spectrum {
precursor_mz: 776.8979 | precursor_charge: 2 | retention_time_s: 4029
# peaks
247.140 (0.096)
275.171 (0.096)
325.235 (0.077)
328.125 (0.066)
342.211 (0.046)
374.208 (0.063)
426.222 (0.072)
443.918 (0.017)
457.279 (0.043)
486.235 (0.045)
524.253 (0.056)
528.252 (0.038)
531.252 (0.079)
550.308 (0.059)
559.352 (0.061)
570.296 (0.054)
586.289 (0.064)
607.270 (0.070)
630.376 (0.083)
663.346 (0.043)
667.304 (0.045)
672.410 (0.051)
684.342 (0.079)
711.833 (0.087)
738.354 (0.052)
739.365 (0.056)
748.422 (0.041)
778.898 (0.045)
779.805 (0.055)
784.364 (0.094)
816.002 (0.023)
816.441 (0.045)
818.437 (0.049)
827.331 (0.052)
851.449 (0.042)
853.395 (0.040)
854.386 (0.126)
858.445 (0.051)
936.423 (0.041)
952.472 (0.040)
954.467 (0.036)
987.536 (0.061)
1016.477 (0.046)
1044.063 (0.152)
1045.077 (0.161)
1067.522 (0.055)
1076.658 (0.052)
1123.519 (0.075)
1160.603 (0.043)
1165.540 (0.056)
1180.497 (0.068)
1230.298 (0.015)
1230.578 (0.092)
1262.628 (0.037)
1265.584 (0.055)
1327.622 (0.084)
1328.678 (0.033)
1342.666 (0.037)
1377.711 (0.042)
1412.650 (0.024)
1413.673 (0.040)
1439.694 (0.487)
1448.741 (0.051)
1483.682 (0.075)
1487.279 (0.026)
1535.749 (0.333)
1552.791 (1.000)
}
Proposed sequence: IPIYNVDMGFQQK (secure, 99%)
PTMs: none; Chemical formula: C71H109N17O20S; Calculated mass: 1551.7755 Da; Precursor mass error: +3.7 ppm; Cleavages seen: 7 of 12; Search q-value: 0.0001; From protein: Outer membrane receptor proteins, mostly Fe transport (SAMN05444388_102258, A0A1M5IUG1); Taxon: Flavobacterium johnsoniae; Neutral mass: 1551.781 Da; Order not fixed by the main ion series: I3-N5, M8-G9, F10-Q11, Q12-K13
Matched peaks:
y2 275.171
y4 550.308
y6 738.354
y7 853.395
y8 952.472
y11 1342.666
y12 1439.694
y12-NH3^2 711.833
precursor 1552.791

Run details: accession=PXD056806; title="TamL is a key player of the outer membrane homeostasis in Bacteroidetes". The sample derives from Flavobacterium johnsoniae. The sample: medium: CYE medium. The peptides result from digestion with trypsin. Measurements were performed with timsTOF Pro as the instrument.